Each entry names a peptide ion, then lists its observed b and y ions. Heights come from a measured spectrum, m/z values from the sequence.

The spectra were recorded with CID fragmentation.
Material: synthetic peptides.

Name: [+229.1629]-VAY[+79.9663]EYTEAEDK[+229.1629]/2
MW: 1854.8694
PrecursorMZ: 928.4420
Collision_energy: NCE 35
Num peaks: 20
329.239 29 b1
376.276 100 y1
400.276 21 b2
491.303 34 y2
620.345 20 y3
643.305 16 b3
691.382 61 y4
772.348 41 b4
820.425 23 y5
921.473 14 y6
935.411 13 b5
1036.459 6 b6
1084.536 38 y7
1165.502 33 b7
1213.579 21 y8
1236.539 22 b8
1365.581 30 b9
1456.608 14 y9
1480.608 96 b10
1527.645 54 y10

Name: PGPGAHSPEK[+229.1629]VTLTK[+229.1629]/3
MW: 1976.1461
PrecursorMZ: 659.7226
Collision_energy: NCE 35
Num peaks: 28
259.130 1 b6^2
309.156 2 b4
346.231 1 y4^2
376.276 12 y1
380.193 11 b5
477.323 15 y2
517.252 17 b6
574.394 18 y6^2
590.407 14 y3
594.322 12 b10^2
604.284 12 b7
638.916 90 y7^2
643.856 28 b11^2
687.442 100 y8^2
691.455 18 y4
694.380 6 b12^2
701.337 2 b8
730.958 83 y9^2
750.922 6 b13^2
790.524 21 y5
799.488 72 y10^2
801.446 8 b14^2
830.379 5 b9
835.006 12 y11^2
863.517 9 y12^2
912.043 31 y13^2
940.554 5 y14^2
1147.781 2 y6

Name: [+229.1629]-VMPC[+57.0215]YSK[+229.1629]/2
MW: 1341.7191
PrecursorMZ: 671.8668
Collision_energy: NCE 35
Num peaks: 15
329.239 41 b1
376.276 16 y1
393.704 1 y4^2
442.231 9 y5^2
460.279 53 b2
463.308 11 y2
507.751 11 y6^2
557.332 6 b3
626.371 23 y3
717.363 3 b4
786.402 7 y4
880.426 3 b5
883.455 100 y5
967.458 7 b6
1014.495 39 y6

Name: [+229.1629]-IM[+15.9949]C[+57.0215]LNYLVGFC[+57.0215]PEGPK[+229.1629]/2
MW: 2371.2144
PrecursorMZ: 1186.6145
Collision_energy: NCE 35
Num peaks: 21
376.276 5 y1
473.328 14 y2
530.350 41 y3
659.393 5 y4
756.445 59 y5
763.404 5 b4
877.447 9 b5
916.476 36 y6
1040.511 23 b6
1063.544 14 y7
1120.566 100 y8
1153.595 41 b7
1219.634 32 y9
1252.663 41 b8
1309.685 9 b9
1332.718 23 y10
1456.753 14 b10
1495.782 9 y11
1609.825 14 y12
1616.784 14 b11
1842.879 9 b13

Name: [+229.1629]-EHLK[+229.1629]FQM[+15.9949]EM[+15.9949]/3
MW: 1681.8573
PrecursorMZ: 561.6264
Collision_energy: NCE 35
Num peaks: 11
359.213 6 b1
442.131 22 y3
483.810 100 b4^2
496.272 17 b2
594.304 6 y7^2
609.356 6 b3
621.374 67 b6^2
662.833 22 y8^2
694.892 56 b7^2
717.258 11 y5
759.413 83 b8^2

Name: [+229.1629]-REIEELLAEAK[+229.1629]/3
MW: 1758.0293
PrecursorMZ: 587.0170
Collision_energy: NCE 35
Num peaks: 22
258.161 2 b2^2
314.703 1 b3^2
376.276 24 y1
379.224 9 b4^2
443.745 38 b5^2
447.313 46 y2
500.287 61 b6^2
515.314 2 b2
556.829 100 b7^2
576.355 39 y3
592.348 10 b8^2
647.393 53 y4
656.869 65 b9^2
692.388 14 b10^2
757.441 2 b4
760.477 11 y5
873.561 4 y6
886.483 5 b5
999.567 12 b6
1002.603 2 y7
1112.651 6 b7
1183.688 2 b8

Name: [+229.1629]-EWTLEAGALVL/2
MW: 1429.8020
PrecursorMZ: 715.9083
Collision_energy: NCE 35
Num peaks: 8
344.254 33 y3
472.313 33 y5
543.350 33 y6
672.393 100 y7
886.524 100 y9
888.466 33 b5
1087.562 100 b8
1200.646 67 b9

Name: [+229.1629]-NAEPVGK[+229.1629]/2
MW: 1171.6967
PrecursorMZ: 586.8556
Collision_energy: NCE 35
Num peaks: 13
315.213 1 y4^2
344.213 16 b1
376.276 10 y1
415.250 17 b2
433.297 19 y2
532.366 8 y3
544.293 93 b3
629.418 100 y4
641.346 4 b4
740.414 14 b5
758.461 12 y5
797.435 4 b6
829.498 14 y6